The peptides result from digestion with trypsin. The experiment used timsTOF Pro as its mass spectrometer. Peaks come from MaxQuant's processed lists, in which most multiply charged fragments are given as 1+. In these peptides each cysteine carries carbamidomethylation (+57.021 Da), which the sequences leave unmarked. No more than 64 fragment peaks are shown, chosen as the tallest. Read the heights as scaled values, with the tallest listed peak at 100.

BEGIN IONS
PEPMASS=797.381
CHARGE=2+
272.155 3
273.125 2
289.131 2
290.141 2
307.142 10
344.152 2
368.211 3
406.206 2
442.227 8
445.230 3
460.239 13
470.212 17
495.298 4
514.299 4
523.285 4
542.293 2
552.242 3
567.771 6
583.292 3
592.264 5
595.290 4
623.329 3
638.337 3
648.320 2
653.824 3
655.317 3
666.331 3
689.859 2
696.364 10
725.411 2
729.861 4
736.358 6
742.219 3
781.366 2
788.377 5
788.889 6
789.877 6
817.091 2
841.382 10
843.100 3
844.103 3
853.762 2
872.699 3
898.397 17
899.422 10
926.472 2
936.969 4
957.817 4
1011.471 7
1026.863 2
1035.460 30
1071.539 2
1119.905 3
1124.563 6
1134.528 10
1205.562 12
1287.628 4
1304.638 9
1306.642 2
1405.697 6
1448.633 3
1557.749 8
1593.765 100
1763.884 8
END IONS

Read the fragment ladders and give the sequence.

Since the precursor at m/z 797.381 has charge 2+, its neutral mass is 1592.747 Da.

y ions, from the C-terminus, starting at water plus a proton (19.018):
y2 307.142: +288.124 = a gap, perhaps C(+57.02) + K
y3 470.212: +163.070 = Y
y4 583.292: +113.080 = L/I
y6 841.382: +258.090 = a gap consistent with E + E
y7 898.397: +57.015 = G
y8 1035.460: +137.063 = H
y9 1134.528: +99.068 = V
y10 1205.562: +71.034 = A
y11 1304.638: +99.076 = V
y12 1405.697: +101.059 = T
Subtracting the last y ion from MH+: 188.06 = a gap, perhaps G + M

Series: b; read from: N-terminus; start: a proton (1.007):
b ion 460.239: +459.232 = an open gap
b ion 696.364: +236.125 = a gap, perhaps H + V
b ion 1011.471: +315.107 = a gap, perhaps E + W
b ion 1124.563: +113.092 = L/I
b ion 1287.628: +163.065 = Y
(MH+ - H2O) less the final b ion: 288.12 = a gap, perhaps C(+57.02) + K

Combined: <gap 188.06>TVAVHG<gap 258.090>LY<gap 288.124>. These steps give only the mass of each gap. I and L are not distinguished.

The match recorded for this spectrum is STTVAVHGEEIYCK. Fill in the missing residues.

188.06 Da is ST, whose residues add up to 188.080.
258.090 Da is EE, whose residues add up to 258.085.
288.124 Da is C[Carbamidomethyl]K, whose residues add up to 288.126.
The peptide's calculated mass is 1592.750 Da.

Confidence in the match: very strong
Labelled peaks:
  307.14 y2
  442.23 b5-H2O
  460.24 b5
  470.21 y3
  567.77 y9 2+
  583.29 y4
  696.36 b7
  788.38 p-H2O 2+
  841.38 y6
  898.40 y7
  1011.47 b10
  1035.46 y8
  1124.56 b11
  1134.53 y9
  1205.56 y10
  1287.63 b12
  1304.64 y11
  1405.70 y12
  1593.77 p